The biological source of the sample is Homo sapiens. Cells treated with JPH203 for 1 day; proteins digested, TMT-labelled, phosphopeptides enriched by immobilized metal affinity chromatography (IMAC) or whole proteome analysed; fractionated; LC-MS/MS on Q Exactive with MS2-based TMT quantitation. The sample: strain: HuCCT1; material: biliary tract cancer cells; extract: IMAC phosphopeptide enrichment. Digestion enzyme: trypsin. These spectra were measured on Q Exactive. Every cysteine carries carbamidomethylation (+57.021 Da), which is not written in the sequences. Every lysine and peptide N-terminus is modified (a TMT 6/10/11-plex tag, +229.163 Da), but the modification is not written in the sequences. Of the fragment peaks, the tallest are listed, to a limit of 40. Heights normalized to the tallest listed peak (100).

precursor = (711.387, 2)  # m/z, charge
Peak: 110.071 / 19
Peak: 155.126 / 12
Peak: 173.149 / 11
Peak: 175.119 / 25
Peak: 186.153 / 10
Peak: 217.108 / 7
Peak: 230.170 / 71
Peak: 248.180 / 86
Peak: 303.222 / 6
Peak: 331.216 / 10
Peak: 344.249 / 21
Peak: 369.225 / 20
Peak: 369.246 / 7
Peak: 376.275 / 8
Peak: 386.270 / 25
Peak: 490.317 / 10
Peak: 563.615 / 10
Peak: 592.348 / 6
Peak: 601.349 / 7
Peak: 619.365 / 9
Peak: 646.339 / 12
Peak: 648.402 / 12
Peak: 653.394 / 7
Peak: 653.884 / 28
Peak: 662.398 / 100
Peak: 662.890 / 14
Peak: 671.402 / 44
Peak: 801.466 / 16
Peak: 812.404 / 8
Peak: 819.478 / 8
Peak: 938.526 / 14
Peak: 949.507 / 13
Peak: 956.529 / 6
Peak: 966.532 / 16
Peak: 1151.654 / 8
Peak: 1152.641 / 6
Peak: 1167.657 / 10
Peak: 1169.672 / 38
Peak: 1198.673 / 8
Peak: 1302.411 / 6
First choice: RHS(ph)LENK (99%)
Modifications: phosphorylation on S3; Elemental formula: C52[13C]8H103N16[15N]2O19P; Intensity explained: 38%; Bond coverage: 4 of 6; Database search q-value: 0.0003; Source protein: Isoform 4 of Citron Rho-interacting kinase (CIT, O14578-4); Protein positions: 697-703; Neutral mass: 1420.759 Da
Peak labels:
110.071 → H immonium
230.170 → intact tag
376.275 → y1
386.270 → b1
490.317 → y2
592.348 → b3-H3PO4
601.349 → y3-H2O
619.365 → y3
662.398 → p-H3PO4++
801.466 → y5-H3PO4
938.526 → y6-H3PO4